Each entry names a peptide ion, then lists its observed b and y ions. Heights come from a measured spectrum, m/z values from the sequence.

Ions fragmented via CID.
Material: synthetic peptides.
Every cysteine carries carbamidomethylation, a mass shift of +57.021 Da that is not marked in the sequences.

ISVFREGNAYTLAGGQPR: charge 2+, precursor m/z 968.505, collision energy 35
272.172	2	y2
300.192	3	b3
447.260	10	b4
457.252	12	y4
481.756	2	y9++
514.273	24	y5
517.275	9	y10++
569.288	9	b10++
574.296	21	y11++
585.310	32	y6
603.361	23	b5
667.328	5	y13++
676.354	41	b12++
698.394	27	y7
711.872	5	b13++
732.404	31	b6
740.383	22	b14++
745.379	12	y14++
789.425	41	b7
799.442	49	y8
818.913	29	y15++
832.923	15	b16++
868.447	22	y16++
881.450	30	b17++
903.468	63	b8
911.963	35	y17++
962.505	26	y9
974.505	11	b9
1033.542	30	y10
1137.569	26	b10
1147.585	27	y11
1204.607	100	y12
1238.616	14	b11
1333.650	72	y13
1351.700	18	b12
1422.738	20	b13
1479.759	13	b14
1536.781	9	b15
1636.819	12	y15
1664.839	46	b16
1761.892	7	b17

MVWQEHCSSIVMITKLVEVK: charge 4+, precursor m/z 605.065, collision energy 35
188.116	1	y3++
231.116	46	b2
237.650	1	y4++
239.162	2	y6+++
246.181	30	y2
294.192	3	y5++
354.219	1	y9+++
358.239	3	y6++
375.224	8	y3
387.242	5	y10+++
406.181	5	b6++
408.763	5	y7++
417.195	11	b3
465.305	7	y8++
474.292	13	y4
486.197	7	b7++
529.713	14	b8++
530.825	16	y9++
545.254	12	b4
573.229	11	b9++
580.360	21	y10++
587.376	100	y5
610.961	4	b15+++
625.002	18	y16+++
629.771	12	b10++
636.902	5	y11++
667.688	15	y17+++
674.297	14	b5
679.305	7	b11++
680.418	21	y12++
681.679	6	b17+++
715.471	10	y6
724.693	75	b18+++
762.738	76	y19+++
801.367	22	b13++
811.356	6	b6
816.519	11	y7
851.891	9	b14++
872.478	8	y15++
929.603	6	y8
937.000	10	y16++
972.481	30	b16++
1001.029	5	y17++
1060.643	2	y9
1086.536	3	b18++
1094.069	1	y18++
1143.603	1	y19++
1145.450	1	b9
1159.712	1	y10
1258.534	3	b10
1357.603	1	b11
1359.828	1	y12
1488.643	1	b12
1601.727	1	b13
1702.775	1	b14

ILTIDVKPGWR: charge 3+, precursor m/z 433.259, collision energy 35
175.119	1	y1
181.103	1	y2++
227.175	10	b2
258.140	2	y4++
322.187	1	y5++
328.223	1	b3
361.198	1	y2
371.722	19	y6++
392.252	1	b7++
418.220	1	y3
429.235	1	y7++
441.307	1	b4
485.777	4	y8++
515.273	6	y4
536.301	100	y9++
556.334	3	b5
562.329	1	b10++
592.843	10	y10++
643.367	1	y5
655.403	1	b6
742.436	1	y6
783.497	1	b7
857.463	1	y7
970.547	1	y8

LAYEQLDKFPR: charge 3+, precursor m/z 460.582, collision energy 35
175.119	1	y1
185.128	6	b2
210.124	1	y3++
272.172	1	y2
274.171	1	y4++
331.685	1	y5++
348.192	1	b3
388.227	1	y6++
419.240	1	y3
452.256	1	y7++
477.234	1	b4
481.253	1	b8++
516.777	4	y8++
547.335	1	y4
554.787	1	b9++
598.309	100	y9++
603.314	1	b10++
605.293	1	b5
633.828	14	y10++
662.362	1	y5
718.377	1	b6
775.446	1	y6
833.404	1	b7
903.505	1	y7
961.499	1	b8
1032.547	1	y8

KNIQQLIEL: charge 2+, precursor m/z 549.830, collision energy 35
242.648	1	b4++
243.145	44	b2
261.145	23	y2
306.677	1	b5++
356.229	6	b3
363.219	3	b6++
374.229	7	y3
419.761	17	b7++
484.282	92	b8++
484.288	92	b4
487.313	6	y4
612.346	7	b5
615.371	5	y5
725.430	15	b6
743.430	3	y6
838.515	100	b7
856.514	1	y7
967.557	17	b8
970.557	1	y8

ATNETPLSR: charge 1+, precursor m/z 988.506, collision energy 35
287.135	1	b3
375.235	1	y3
416.178	2	b4
472.288	29	y4
517.225	5	b5
573.336	100	y5
614.278	1	b6
702.378	8	y6
727.362	4	b7
814.394	3	b8
816.421	7	y7
917.469	3	y8

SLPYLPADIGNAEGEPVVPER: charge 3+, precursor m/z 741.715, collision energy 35
298.176	4	b3
300.179	3	y5++
304.162	1	y2
348.706	53	y6++
401.214	88	y3
413.227	7	y7++
461.239	13	b4
500.283	33	y4
574.324	59	b5
599.351	10	y5
627.310	43	y12++
671.376	18	b6
683.852	28	y13++
696.404	93	y6
776.884	4	y15++
825.410	100	y16++
825.446	100	y7
857.440	17	b8
881.952	18	y17++
882.468	40	y8
963.484	13	y18++
970.524	22	b9
1011.511	25	y9
1012.010	25	y19++
1027.546	14	b10
1068.552	7	y20++
1082.548	5	y10
1141.589	7	b11
1196.591	2	y11
1212.626	3	b12
1253.612	3	y12
1341.668	4	b13
1366.696	2	y13
1398.690	2	b14
1481.723	1	y14
1527.733	18	b15
1624.785	1	b16
1723.854	1	b17

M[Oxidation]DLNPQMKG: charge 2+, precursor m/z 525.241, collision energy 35
204.134	10	y2
232.120	1	y4++
263.070	22	b2
280.647	1	y5++
335.175	11	y3
337.668	1	y6++
376.154	43	b3
394.210	1	y7++
463.233	8	y4
487.725	5	b8++
490.197	56	b4
560.286	100	y5
587.249	2	b5
674.329	63	y6
715.308	9	b6
787.413	24	y7
846.348	26	b7
902.440	4	y8
974.443	1	b8